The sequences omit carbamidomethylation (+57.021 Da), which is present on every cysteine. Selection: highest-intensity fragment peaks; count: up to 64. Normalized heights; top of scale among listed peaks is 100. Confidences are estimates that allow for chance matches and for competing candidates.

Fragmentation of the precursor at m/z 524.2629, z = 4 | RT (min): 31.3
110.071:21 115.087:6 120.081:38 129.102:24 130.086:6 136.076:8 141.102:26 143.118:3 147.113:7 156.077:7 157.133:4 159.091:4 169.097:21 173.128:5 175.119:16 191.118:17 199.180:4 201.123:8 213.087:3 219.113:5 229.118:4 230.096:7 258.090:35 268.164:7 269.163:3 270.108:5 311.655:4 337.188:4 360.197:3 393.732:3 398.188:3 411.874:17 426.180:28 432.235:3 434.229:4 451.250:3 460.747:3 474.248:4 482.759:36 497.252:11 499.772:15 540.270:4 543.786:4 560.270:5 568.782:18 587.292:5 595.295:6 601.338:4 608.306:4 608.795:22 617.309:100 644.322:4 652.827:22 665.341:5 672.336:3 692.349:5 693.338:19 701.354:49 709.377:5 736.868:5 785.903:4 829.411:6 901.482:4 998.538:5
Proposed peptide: PCPAVPAPAPGDTHFRTFR
Probability: 99%
Modifications: only the fixed ones; Precursor mass error: -1.9 ppm; Intensity explained: 72%; Cleavages seen: 11 of 18; Neutral mass: 2093.022 Da
Peak labels:
110.071 21 immonium H
115.087 6 unassigned
120.081 38 immonium F
129.102 24 unassigned
130.086 6 unassigned
136.076 8 unassigned
141.102 26 internal-PA-CO
143.118 3 unassigned
147.113 7 unassigned
156.077 7 unassigned
157.133 4 unassigned
159.091 4 unassigned
169.097 21 internal-PA
173.128 5 unassigned
175.119 16 y1
191.118 17 unassigned
199.180 4 unassigned
201.123 8 unassigned
213.087 3 unassigned
219.113 5 unassigned
229.118 4 unassigned
230.096 7 a2
258.090 35 b2
268.164 7 internal-PAV
269.163 3 unassigned
270.108 5 internal-PGD
311.655 4 unassigned
337.188 4 internal-PAPA
360.197 3 unassigned
393.732 3 unassigned
398.188 3 a4
411.874 17 y10+++
426.180 28 b4
432.235 3 y6++
434.229 4 unassigned
451.250 3 unassigned
460.747 3 unassigned
474.248 4 y7-NH3++
482.759 36 y7++
497.252 11 unassigned
499.772 15 unassigned
540.270 4 y8++
543.786 4 unassigned
560.270 5 y9-NH3++
568.782 18 y9++
587.292 5 unassigned
595.295 6 unassigned
601.338 4 unassigned
608.306 4 y10-H2O++
608.795 22 y10-NH3++
617.309 100 y10++
644.322 4 unassigned
652.827 22 y11++
665.341 5 a7
672.336 3 unassigned
692.349 5 y12-H2O++
693.338 19 b7
701.354 49 y12++
709.377 5 y5-NH3
736.868 5 y13++
785.903 4 unassigned
829.411 6 unassigned
901.482 4 unassigned
998.538 5 unassigned

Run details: Conditions of this sample: run type: standard. The experiment used HCD for fragmentation. Source: synthetic peptides.